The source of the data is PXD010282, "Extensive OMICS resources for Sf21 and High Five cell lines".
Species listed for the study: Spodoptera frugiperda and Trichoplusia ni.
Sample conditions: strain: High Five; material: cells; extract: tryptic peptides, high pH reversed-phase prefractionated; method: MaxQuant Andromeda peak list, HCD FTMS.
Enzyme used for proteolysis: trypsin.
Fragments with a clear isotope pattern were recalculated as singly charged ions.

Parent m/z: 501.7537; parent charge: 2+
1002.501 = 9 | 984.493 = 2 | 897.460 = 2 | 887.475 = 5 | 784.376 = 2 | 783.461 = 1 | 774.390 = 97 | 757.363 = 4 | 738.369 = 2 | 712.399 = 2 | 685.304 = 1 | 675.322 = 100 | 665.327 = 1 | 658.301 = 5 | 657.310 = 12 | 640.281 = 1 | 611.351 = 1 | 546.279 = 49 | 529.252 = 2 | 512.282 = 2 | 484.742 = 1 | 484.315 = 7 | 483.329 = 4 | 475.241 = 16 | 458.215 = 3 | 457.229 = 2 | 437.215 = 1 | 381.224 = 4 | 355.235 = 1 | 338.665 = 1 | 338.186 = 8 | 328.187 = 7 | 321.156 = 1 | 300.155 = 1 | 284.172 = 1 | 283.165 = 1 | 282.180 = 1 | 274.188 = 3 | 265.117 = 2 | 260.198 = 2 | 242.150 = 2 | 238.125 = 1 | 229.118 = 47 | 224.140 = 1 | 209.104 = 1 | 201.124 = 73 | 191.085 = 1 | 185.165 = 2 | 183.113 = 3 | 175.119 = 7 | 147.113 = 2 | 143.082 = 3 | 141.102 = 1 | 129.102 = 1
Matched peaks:
- 175.119: y1
- 201.124: a2
- 209.104: int(AH)
- 229.118: b2
- 300.155: int(VEA)
- 321.156: y2-NH3
- 328.187: b3
- 338.186: y2
- 437.215: int(VEAH)
- 457.229: b4
- 458.215: y3-NH3
- 475.241: y3
- 529.252: y4-NH3
- 546.279: y4
- 657.310: y5-H2O
- 658.301: y5-NH3
- 665.327: b6
- 675.322: y5
- 757.363: y6-NH3
- 774.390: y6
- 887.475: y7
- 1002.501: parent
Likeliest peptide: DLVEAHYR
Conf.: high
Molecular formula: C44H67N13O14
Precursor mass error: -0.2 ppm
Intensity explained: 88%
Bond coverage: 7 of 7
Measured neutral mass: 1001.493 Da